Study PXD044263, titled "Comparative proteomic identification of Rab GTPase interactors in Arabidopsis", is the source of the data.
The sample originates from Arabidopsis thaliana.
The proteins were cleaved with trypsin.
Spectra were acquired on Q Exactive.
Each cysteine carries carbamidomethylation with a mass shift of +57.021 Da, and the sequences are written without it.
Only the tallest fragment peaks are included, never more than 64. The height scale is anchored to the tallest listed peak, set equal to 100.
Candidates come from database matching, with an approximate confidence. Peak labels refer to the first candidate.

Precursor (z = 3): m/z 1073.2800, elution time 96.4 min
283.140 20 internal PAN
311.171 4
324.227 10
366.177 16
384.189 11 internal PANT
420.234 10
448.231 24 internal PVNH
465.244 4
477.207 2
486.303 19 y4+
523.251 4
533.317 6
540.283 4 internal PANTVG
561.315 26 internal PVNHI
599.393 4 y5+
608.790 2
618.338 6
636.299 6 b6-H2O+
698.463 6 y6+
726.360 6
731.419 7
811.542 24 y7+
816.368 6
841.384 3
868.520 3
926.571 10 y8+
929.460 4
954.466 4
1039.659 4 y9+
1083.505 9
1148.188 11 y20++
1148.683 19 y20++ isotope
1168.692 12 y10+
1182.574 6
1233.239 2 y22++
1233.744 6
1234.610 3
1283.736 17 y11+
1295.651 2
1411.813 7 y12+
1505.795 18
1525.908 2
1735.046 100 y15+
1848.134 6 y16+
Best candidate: (ac)-VEPANTVGIPVNHIPLLKDELDIVIPTIR 90%
PTMs: acetylation on the N-terminus; Share of listed intensity explained: 70%; Bond coverage: 13 of 28; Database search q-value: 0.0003; Measured neutral mass: 3216.818 Da